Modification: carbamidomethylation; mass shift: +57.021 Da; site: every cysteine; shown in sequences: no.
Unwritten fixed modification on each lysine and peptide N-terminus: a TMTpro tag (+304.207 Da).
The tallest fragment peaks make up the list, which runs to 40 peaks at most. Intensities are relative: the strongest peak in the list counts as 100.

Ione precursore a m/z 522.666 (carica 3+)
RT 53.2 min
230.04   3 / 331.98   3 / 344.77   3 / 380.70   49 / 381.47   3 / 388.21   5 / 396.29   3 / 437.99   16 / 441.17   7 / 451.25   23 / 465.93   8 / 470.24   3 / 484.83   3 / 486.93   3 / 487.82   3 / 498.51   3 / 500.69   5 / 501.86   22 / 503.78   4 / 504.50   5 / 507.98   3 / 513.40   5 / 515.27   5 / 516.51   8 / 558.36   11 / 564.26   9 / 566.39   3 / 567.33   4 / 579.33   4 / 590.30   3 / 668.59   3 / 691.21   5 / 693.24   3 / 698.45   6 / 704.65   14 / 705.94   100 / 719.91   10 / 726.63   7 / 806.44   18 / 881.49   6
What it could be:
  RAIDLEIK | fairly high, 95%
Modified residues: only the fixed ones
Chemical formula: C58[13C]14H126N14[15N]4O19
Protein: Nexilin (NEXN, Q0ZGT2)
Protein's organism: Homo sapiens
Measured neutral mass: 1564.976 Da
Order taken from the database: R1-D4
Peak identities: b4 2+ 380.70, y1 451.25, b6 2+ 501.86, b2-NH3 515.27, b7 2+ 558.36, y2 564.26, y3 693.24, y4 806.44

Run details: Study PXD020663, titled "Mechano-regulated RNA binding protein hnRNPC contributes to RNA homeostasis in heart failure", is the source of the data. Species sampled: Homo sapiens. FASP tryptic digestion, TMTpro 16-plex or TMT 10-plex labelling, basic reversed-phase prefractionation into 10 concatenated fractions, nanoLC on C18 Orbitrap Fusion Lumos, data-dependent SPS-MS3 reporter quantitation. Proteolysis: trypsin. The peptide ions were fragmented by CID; the mass spectrometer was Orbitrap Fusion Lumos. Fragment tolerance: 0.5 m/z.